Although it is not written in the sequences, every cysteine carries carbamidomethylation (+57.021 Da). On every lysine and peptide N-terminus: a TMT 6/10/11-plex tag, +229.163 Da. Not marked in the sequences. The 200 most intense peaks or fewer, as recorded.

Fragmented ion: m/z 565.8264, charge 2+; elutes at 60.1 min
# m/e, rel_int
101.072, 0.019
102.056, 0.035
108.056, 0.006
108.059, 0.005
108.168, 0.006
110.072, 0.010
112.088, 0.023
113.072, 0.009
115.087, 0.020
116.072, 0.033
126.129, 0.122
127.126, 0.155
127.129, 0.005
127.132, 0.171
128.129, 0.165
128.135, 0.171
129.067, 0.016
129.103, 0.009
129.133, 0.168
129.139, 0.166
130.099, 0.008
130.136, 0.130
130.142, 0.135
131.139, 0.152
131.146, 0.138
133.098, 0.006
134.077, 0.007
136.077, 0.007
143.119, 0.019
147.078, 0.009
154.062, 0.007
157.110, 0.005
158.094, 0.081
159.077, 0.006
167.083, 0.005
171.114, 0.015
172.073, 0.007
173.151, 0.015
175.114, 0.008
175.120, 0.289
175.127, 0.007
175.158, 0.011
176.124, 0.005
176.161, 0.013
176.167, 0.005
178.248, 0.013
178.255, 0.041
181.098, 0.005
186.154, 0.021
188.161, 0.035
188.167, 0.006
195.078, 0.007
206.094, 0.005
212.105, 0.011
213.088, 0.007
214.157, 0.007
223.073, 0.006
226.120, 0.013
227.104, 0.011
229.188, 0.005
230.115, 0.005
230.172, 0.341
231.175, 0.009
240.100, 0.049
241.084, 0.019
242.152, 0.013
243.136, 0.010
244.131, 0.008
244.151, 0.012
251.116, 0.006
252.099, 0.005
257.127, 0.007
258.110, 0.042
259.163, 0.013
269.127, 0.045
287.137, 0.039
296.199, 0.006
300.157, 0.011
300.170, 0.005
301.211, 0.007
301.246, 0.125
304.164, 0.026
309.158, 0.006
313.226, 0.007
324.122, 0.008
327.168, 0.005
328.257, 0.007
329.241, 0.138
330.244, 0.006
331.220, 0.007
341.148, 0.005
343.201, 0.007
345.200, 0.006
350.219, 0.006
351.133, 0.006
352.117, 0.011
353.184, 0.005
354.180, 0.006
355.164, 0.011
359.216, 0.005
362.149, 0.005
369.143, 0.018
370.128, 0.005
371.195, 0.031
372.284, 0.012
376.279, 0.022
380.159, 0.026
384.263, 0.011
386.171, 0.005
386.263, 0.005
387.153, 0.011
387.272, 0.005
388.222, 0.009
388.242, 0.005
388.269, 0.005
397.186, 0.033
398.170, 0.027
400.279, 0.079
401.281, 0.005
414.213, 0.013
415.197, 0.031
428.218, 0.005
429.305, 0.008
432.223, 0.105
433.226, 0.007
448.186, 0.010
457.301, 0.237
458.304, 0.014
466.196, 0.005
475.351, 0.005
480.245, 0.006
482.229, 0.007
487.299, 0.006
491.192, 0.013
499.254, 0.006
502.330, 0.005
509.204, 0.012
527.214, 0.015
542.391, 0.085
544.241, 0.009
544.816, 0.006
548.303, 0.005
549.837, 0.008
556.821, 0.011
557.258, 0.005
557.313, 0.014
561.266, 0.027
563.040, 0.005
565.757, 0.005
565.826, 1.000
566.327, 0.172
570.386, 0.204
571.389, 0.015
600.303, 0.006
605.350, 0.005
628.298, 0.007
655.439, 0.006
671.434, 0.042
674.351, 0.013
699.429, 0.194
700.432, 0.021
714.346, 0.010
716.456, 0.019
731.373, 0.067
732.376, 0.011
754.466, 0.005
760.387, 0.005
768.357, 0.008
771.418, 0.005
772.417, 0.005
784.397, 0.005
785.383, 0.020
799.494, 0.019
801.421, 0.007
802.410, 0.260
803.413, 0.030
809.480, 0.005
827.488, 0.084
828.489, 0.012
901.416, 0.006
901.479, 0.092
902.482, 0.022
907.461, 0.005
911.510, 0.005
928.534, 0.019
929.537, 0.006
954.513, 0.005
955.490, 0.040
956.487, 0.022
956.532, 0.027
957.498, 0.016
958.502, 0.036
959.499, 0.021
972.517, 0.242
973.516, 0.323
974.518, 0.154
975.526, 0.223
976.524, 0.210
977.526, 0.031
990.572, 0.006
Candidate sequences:
1. VAGIEQER | secure, 99%
Mods: only the fixed ones; Calculated mass: 1129.6294 Da; Matched intensity: 71%; Bond coverage: 7 of 7; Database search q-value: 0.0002; Protein match: Chromosome partition protein Smc (smc, B8FRR8); Position in protein: 767-774
Peaks accounted for:
565.826 → p++
230.172 → cleaved tag
175.120 → y1+
802.410 → y7+
457.301 → b3+
570.386 → b4+
699.429 → b5+
566.327 → p++ 13C
127.132 → reporter ion
128.135 → reporter ion
129.133 → reporter ion
129.139 → reporter ion
128.129 → reporter ion
127.126 → reporter ion
131.139 → reporter ion
131.146 → reporter ion
329.241 → b1+
130.142 → reporter ion
130.136 → reporter ion
301.246 → a1+
126.129 → reporter ion
432.223 → y3+
542.391 → a4+
827.488 → b6+
158.094 → y1-NH3+
400.279 → b2+
731.373 → y6+
240.100 → int. EQ-H2O
671.434 → a5+
258.110 → int. EQ
287.137 → y2-NH3+
102.056 → immonium E
415.197 → y3-NH3+
371.195 → int. IEQ
803.413 → y7+ 13C
956.532 → b7+
561.266 → y4+
304.164 → y2+
112.088 → immonium R-NH3
700.432 → b5+ 13C
785.383 → y7-NH3+
143.119 → int. GI-CO
799.494 → a6+
928.534 → a7+
101.072 → immonium Q
369.143 → int. EQE-H2O
129.067 → int. AG
571.389 → b4+ 13C
171.114 → int. GI
458.304 → b3+ 13C
557.313 → p-NH3++
674.351 → y5+
242.152 → int. AGI
414.213 → y3-H2O+
828.489 → b6+ 13C
372.284 → a2+
300.157 → int. GIE
556.821 → p-H2O++
387.153 → int. EQE
732.376 → y6+ 13C
243.136 → int. IE
714.346 → y6-NH3+
544.241 → y4-NH3+
231.175 → cleaved tag 13C
429.305 → a3+
433.226 → y3+ 13C
929.537 → a7+ 13C
330.244 → b1+ 13C
157.110 → y1-H2O+
230.115 → int. EQ-CO
428.218 → int. GIEQ
353.184 → int. IEQ-H2O
176.124 → y1+ 13C
784.397 → y7-H2O+
809.480 → b6-H2O+
401.281 → b2+ 13C
127.129 → reporter ion

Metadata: Sample: Desulfitobacterium hafniense DCB-2. Sample details: strain: DCB-2; material: cells; extract: OFF-Gel peptide fraction; fraction: 02. Proteins were subjected to digestion with trypsin. Tandem mass spectra were obtained on Orbitrap Fusion Lumos by means of HCD fragmentation.